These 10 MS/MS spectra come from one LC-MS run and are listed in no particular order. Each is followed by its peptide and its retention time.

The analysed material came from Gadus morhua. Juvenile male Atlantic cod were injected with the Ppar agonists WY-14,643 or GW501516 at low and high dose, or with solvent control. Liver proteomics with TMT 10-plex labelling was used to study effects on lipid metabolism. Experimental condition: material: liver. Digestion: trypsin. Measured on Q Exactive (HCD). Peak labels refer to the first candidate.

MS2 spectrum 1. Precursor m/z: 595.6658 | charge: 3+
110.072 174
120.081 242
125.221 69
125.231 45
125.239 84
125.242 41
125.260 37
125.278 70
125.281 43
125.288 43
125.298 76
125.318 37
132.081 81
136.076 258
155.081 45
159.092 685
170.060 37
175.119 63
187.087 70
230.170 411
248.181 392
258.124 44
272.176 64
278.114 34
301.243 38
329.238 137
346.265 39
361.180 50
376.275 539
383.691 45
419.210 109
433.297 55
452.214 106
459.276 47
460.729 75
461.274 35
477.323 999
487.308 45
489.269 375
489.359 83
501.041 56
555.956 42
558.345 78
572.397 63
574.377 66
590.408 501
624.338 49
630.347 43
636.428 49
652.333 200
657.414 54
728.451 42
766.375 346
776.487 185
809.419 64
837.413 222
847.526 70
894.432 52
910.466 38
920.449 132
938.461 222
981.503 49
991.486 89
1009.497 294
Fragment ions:
y2 477.323
Imm-W 159.092
y1 376.275
y3 590.408
intact tag 230.170
b2 489.269
b4 766.375
b7 1009.497
Imm-Y 136.076
b6 938.461
b5 837.413
b3 652.333
y4 776.487
b1 329.238
b6-H2O 920.449
b7-H2O 991.486
y5 847.526
a5 809.419
y3-H2O 572.397
a7 981.503
a3 624.338
int AW 258.124
a1 301.243
a6 910.466
a2 461.274
int YN 278.114
ID: (tmt)-VC(cam)YNATAWLTK(tmt), almost certain
Eluted at 72.3 min

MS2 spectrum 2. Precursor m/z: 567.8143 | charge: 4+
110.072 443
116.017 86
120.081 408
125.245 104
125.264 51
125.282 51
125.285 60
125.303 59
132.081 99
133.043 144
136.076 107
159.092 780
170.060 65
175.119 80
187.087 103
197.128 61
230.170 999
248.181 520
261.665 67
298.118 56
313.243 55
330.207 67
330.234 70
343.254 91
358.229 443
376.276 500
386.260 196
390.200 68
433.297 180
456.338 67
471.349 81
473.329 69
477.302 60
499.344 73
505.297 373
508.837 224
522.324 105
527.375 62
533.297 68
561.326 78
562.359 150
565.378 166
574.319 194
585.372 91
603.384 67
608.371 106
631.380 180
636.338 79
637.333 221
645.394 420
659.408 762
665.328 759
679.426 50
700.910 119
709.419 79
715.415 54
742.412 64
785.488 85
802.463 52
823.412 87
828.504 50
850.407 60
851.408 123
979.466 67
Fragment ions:
intact tag 230.170
Imm-W 159.092
y3 659.408
b3 665.328
y1 376.276
b1 358.229
y6++ 645.394
Imm-F 120.081
b2 505.297
y4++ 508.837
a3 637.333
int C(cam)LK(tmt) 631.380
y5++ 565.378
y2 562.359
Imm-C(cam) 133.043
b4 851.408
y7-NH3++ 700.910
a4 823.412
int LK(tmt) 471.349
y7++ 709.419
a1 330.234
b5 979.466
y3++ 330.207
a2 477.302
y8++ 802.463
ID: (tmt)-QFC(cam)WQC(cam)LK(tmt)PWK(tmt), almost certain
Eluted at 73.3 min

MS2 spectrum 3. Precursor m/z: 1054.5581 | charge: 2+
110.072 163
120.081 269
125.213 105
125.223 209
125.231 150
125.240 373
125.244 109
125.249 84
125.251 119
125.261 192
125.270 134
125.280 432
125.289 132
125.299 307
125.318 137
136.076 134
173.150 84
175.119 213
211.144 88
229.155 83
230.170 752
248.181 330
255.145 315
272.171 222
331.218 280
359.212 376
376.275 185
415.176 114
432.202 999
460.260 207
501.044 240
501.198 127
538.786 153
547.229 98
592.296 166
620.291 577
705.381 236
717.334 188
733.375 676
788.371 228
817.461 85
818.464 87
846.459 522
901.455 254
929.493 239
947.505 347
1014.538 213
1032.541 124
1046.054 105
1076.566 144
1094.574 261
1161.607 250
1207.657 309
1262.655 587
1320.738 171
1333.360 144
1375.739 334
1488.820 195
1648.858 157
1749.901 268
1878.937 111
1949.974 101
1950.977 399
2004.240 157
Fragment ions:
y3 432.202
intact tag 230.170
b4 733.375
y11 1262.655
b3 620.291
b5 846.459
b1 359.212
b6 947.505
y12 1375.739
y2-NH3 255.145
b8 1207.657
a1 331.218
Imm-F 120.081
y15 1749.901
b7 1094.574
y8 901.455
y10 1161.607
b6-H2O 929.493
a4 705.381
y7 788.371
y2 272.171
y9 1014.538
y1 175.119
b2 460.260
y13 1488.820
y6 717.334
b9 1320.738
a3 592.296
y14 1648.858
b7-H2O 1076.566
y3-NH3 415.176
y4 547.229
a5 818.464
ID: (tmt)-ETC(cam)LITFLLAGIDC(cam)PR, almost certain
Eluted at 91.5 min

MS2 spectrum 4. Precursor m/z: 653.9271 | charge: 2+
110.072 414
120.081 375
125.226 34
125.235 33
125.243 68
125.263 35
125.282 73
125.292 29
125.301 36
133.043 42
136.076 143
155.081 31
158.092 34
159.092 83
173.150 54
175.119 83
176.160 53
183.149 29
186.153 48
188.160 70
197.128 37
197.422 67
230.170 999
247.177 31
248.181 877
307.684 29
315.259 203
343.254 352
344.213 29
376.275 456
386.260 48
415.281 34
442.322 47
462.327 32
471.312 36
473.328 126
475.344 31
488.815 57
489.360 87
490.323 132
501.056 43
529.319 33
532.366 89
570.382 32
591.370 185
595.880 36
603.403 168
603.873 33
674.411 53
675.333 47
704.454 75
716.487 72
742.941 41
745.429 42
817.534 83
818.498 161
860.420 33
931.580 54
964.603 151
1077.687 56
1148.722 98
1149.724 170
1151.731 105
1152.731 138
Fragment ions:
intact tag 230.170
y1 376.275
Imm-F 120.081
b1 343.254
a1 315.259
b3 591.370
y3 603.403
b5 818.498
y6 964.603
b2 490.323
y2 489.360
y5 817.534
b4 704.454
y4 716.487
b6 931.580
a2 462.327
ID: (tmt)-LFTINIK(tmt), almost certain
Eluted at 75.5 min

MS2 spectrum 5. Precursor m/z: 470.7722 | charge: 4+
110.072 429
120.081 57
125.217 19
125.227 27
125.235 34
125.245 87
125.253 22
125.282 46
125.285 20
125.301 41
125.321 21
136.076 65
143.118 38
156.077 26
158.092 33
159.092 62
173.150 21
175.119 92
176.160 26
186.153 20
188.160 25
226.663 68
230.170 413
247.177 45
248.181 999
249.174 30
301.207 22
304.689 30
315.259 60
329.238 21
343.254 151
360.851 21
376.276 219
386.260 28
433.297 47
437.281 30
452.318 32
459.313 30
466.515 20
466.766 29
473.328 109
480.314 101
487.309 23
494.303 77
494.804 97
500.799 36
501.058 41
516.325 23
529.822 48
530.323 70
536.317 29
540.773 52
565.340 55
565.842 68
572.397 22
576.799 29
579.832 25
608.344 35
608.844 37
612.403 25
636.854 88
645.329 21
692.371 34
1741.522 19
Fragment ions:
Imm-H 110.072
intact tag 230.170
y1 376.276
b1 343.254
y2 473.328
b2 480.314
y10++ 636.854
Imm-W 159.092
a1 315.259
y9++ isotope 608.844
y6++ 500.799
y9++ 608.344
y11-NH3++ 692.371
a2 452.318
b3++ 304.689
parent-NH3++++ isotope 466.766
y7++ 536.317
y8++ 579.832
y3-NH3 612.403
parent-NH3++++ 466.515
ID: (tmt)-LHQGGSANAWRPK(tmt), almost certain
Eluted at 27.7 min

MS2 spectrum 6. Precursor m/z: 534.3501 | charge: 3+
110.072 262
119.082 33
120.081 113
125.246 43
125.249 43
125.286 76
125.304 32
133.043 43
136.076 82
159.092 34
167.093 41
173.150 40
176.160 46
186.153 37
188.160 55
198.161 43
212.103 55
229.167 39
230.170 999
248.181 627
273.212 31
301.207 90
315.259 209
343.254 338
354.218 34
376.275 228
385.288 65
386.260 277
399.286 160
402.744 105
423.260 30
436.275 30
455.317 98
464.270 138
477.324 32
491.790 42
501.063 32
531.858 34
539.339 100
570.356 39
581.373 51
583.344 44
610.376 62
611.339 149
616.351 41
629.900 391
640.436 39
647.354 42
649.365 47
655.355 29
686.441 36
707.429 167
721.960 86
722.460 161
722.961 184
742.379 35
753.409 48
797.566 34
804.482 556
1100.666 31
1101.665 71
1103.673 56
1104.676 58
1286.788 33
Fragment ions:
intact tag 230.170
y5 804.482
y7++ 629.900
b1 343.254
y1 376.275
a1 315.259
y4 707.429
b3++ 399.286
y5++ 402.744
y2 539.339
Imm-Y 136.076
y3 610.376
y6++ 581.373
y4++ 354.218
b3 797.566
b6++ 531.858
ID: (tmt)-LPK(tmt)PPAYK(tmt), almost certain
Eluted at 43.6 min

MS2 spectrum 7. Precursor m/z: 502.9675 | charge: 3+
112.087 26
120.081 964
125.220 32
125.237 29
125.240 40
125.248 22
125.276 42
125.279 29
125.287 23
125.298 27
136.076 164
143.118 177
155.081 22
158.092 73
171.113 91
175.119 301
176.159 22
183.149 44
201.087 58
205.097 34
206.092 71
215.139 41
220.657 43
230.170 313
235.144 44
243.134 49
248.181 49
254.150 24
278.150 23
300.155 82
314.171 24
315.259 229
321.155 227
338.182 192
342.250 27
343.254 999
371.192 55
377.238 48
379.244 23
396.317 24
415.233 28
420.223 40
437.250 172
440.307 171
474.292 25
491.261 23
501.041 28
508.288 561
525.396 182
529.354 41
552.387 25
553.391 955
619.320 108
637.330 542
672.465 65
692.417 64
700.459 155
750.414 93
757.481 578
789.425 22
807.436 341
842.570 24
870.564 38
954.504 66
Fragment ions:
b1 343.254
Imm-F 120.081
b3 553.391
b5 757.481
y4 508.288
y5 637.330
y7 807.436
intact tag 230.170
y1 175.119
a1 315.259
y2-NH3 321.155
y2 338.182
a3 525.396
int GL-CO 143.118
y3 437.250
b2 440.307
Imm-Y 136.076
b4 700.459
y5-H2O 619.320
y6 750.414
int GL 171.113
int GLE 300.155
y1-NH3 158.092
y8 954.504
a4 672.465
int EA 201.087
int GLEA 371.192
int LE 243.134
int LE-CO 215.139
y3-NH3 420.223
b6 870.564
int FG 205.097
int PLFG 415.233
Imm-R-NH3 112.087
int LEA 314.171
a6 842.570
y4-NH3 491.261
y7-H2O 789.425
ID: (tmt)-IPLFGLEAVYR, almost certain
Eluted at 83.1 min

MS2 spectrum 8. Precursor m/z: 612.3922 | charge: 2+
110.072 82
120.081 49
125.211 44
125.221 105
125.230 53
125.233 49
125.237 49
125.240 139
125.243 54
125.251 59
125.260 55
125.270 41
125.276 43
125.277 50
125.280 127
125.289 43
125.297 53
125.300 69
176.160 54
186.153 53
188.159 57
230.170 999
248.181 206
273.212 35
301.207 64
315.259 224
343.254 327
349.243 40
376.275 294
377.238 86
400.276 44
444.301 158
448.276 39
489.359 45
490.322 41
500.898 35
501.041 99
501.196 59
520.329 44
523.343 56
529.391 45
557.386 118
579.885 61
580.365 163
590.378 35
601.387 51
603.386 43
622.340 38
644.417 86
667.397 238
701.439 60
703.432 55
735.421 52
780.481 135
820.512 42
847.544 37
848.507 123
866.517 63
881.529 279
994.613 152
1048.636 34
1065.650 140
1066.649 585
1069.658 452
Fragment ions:
intact tag 230.170
b1 343.254
y1 376.275
y6 881.529
y4 667.397
a1 315.259
y3 580.365
b2 444.301
y5 780.481
b6 848.507
b3 557.386
b4 644.417
b5 701.439
y2 523.343
Imm-F 120.081
a3 529.391
parent-H2O++ 603.386
a6 820.512
ID: (tmt)-LTLSGFK(tmt), almost certain
Eluted at 64.3 min

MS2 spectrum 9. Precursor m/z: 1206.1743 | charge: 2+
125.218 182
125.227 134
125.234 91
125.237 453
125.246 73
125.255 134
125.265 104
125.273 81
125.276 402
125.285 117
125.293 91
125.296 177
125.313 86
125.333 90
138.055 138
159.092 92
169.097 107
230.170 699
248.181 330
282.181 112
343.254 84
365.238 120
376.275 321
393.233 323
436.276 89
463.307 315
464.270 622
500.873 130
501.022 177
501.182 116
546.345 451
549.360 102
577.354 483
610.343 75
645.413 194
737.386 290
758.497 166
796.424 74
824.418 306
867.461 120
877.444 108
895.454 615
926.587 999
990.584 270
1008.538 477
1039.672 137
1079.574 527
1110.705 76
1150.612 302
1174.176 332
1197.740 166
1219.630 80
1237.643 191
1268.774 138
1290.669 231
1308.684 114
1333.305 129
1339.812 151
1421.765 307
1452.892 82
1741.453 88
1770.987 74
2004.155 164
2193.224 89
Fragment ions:
y7-CH4SO 926.587
intact tag 230.170
b2 464.270
b6 895.454
b8 1079.574
b3 577.354
b7 1008.538
y3-CH4SO 546.345
parent-CH4SO++ 1174.176
b1 393.233
y1 376.275
y2 463.307
b12 1421.765
b5 824.418
b9 1150.612
b4 737.386
y7 990.584
b11-H2O 1290.669
y4-CH4SO 645.413
b10 1237.643
y10-CH4SO 1197.740
y5-CH4SO 758.497
y12-CH4SO 1339.812
y11-CH4SO 1268.774
y8-CH4SO 1039.672
a1 365.238
a6 867.461
b11 1308.684
int ALP 282.181
b6-H2O 877.444
int PA 169.097
a3 549.360
a2 436.276
y13-CH4SO 1452.892
b10-H2O 1219.630
y9-CH4SO 1110.705
y3 610.343
y16-CH4SO 1770.987
a5 796.424
ID: (tmt)-YAIC(cam)SALAASALPALVM(ox)SK(tmt), almost certain
Eluted at 83.1 min

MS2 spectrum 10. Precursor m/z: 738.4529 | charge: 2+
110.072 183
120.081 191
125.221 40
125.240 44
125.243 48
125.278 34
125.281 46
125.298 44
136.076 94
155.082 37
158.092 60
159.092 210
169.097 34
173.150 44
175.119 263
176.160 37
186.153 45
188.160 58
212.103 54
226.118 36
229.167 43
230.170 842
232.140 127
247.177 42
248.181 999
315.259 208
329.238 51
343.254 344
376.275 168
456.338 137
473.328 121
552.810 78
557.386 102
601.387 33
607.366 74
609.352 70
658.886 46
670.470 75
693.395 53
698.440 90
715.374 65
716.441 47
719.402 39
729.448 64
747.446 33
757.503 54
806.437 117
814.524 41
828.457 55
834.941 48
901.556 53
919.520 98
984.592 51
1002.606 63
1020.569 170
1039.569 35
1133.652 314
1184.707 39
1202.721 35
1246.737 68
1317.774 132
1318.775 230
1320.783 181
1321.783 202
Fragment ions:
intact tag 230.170
b1 343.254
y11 1133.652
y1 175.119
a1 315.259
y10 1020.569
b2 456.338
y8 806.437
b3 557.386
y9 919.520
b4 670.470
parent-H2O++ 729.448
b8 1002.606
y1-NH3 158.092
b5 757.503
b7 901.556
b8-H2O 984.592
b6 814.524
y7 719.402
b10-H2O 1184.707
b10 1202.721
ID: (tmt)-ILTLSGSTLSVR, almost certain
Eluted at 69.1 min